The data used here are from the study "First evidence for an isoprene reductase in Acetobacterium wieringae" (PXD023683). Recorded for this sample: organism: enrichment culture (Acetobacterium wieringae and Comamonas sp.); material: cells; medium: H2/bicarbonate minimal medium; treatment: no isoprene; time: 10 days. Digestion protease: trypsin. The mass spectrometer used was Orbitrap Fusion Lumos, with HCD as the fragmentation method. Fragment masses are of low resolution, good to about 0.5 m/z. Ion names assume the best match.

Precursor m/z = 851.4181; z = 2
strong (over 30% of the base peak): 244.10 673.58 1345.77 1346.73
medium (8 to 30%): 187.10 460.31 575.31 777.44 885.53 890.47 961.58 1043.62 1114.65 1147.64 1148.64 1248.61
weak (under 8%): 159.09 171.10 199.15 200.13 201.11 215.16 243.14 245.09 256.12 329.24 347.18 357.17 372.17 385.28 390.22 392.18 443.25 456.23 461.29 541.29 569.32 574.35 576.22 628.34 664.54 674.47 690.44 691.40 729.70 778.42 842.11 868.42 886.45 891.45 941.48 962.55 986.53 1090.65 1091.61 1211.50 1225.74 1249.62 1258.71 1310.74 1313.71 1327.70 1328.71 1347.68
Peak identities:
y3 +ATR: 347.18
y4 +L: 460.31
y5 +D: 575.31
y6 +D: 690.44
y7 +S: 777.44
y8 +L: 890.47
y9 +A: 961.58
y10 +E: 1090.65
y11 +G: 1147.64
y11^2: 574.35
y12 +T: 1248.61
y13 +P: 1345.77
y13^2: 673.58
b2 +DA: 187.10
b3 +G: 244.10
b4 +L: 357.17
y4-17: 443.25
a2: 159.09
y4 isotope: 461.29
y5 isotope: 576.22
y6 isotope: 691.40
y7 isotope: 778.42
y8 isotope: 891.45
y9 isotope: 962.55
y10 isotope: 1091.61
y11 isotope: 1148.64
y12 isotope: 1249.62
y13 isotope: 1346.73
Potential peptides:
  DAGLPTGEALSDDLATR, almost certain
Calculated monoisotopic mass: 1700.8217 Da
Mass error: -0.0 ppm
Order not fixed by the main ion series: D1-A2, A15-R17